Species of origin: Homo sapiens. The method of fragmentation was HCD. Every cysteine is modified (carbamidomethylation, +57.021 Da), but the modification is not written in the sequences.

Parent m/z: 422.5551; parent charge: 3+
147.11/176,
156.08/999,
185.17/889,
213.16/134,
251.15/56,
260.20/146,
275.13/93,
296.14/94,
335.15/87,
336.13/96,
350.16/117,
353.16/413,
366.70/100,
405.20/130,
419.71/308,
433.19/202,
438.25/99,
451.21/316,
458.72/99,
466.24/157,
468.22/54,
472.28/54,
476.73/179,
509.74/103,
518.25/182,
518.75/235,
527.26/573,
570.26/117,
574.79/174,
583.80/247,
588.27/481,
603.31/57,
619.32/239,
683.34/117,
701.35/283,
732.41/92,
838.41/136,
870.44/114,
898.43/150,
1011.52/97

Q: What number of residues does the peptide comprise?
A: It contains 11 residues.

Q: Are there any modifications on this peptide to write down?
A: No, nothing to report.

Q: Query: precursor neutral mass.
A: The neutral mass is 1264.643 Da, from (m/z − 1.00728) × 3.

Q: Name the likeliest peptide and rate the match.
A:
1. VLTNHIHTGHH | 99%

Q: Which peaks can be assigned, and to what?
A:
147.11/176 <?>,
156.08/999 <y1>,
185.17/889 <a2>,
213.16/134 <b2>,
251.15/56 <int. HI>,
260.20/146 <?>,
275.13/93 <y2-H2O>,
296.14/94 <int. HTG>,
335.15/87 <int. TNH-H2O>,
336.13/96 <?>,
350.16/117 <y3>,
353.16/413 <int. TNH>,
366.70/100 <?>,
405.20/130 <?>,
419.71/308 <y7++>,
433.19/202 <y4-H2O>,
438.25/99 <?>,
451.21/316 <y4>,
458.72/99 <?>,
466.24/157 <int. LTNH>,
468.22/54 <?>,
472.28/54 <?>,
476.73/179 <y8++>,
509.74/103 <?>,
518.25/182 <y9-H2O++>,
518.75/235 <y9-NH3++>,
527.26/573 <y9++>,
570.26/117 <y5-H2O>,
574.79/174 <y10-H2O++>,
583.80/247 <y10++>,
588.27/481 <y5>,
603.31/57 <?>,
619.32/239 <?>,
683.34/117 <y6-H2O>,
701.35/283 <y6>,
732.41/92 <?>,
838.41/136 <y7>,
870.44/114 <?>,
898.43/150 <?>,
1011.52/97 <?>

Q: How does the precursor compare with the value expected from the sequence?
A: The m/z should be 422.5548 in theory, so the error is +0.8 ppm.